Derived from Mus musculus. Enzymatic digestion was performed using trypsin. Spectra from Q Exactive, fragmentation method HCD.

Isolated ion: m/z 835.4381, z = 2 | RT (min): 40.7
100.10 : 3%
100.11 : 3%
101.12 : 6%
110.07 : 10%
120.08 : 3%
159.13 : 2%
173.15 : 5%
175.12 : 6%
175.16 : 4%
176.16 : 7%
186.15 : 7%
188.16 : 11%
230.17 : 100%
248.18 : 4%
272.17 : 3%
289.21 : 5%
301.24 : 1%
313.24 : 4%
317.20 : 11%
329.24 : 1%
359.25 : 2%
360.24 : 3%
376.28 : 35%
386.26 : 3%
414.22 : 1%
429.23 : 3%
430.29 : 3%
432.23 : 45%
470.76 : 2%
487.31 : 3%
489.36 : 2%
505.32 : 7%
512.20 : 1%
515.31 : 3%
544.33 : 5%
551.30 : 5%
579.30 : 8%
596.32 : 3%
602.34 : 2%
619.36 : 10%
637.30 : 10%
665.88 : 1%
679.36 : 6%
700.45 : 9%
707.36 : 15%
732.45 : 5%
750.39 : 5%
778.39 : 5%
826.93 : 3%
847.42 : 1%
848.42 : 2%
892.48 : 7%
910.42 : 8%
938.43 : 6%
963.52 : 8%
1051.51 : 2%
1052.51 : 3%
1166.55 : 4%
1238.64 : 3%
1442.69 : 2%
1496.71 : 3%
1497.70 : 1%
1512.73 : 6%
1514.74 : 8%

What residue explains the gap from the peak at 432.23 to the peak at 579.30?
A gap of 147.07 fits phenylalanine (F), residue mass 147.07.

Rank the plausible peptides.
(tmt)-SDFQAC(cam)LNEK(tmt), probability 99%

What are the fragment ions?
ion	m/z
y1	376.28
y2	505.32
y3	619.36
y4	732.45
y5	892.48
y6	963.52
y8	1238.64
b1	317.20
b2	432.23
b3	579.30
b4	707.36
b5	778.39
b6	938.43
b7	1051.51
y1-NH3	359.25
y2-H2O	487.31
y3-NH3	602.34
b2-H2O	414.22
a1	289.21
a3	551.30
a4	679.36
a5	750.39
parent-NH3++	826.93
Imm-F	120.08
tag ion	230.17

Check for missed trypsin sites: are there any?
Zero.

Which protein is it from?
Iron-responsive element-binding protein 2 (Ireb2, Q811J3), residues 462 to 471.

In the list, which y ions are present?
y1, y2, y3, y4, y5, y6 and y8.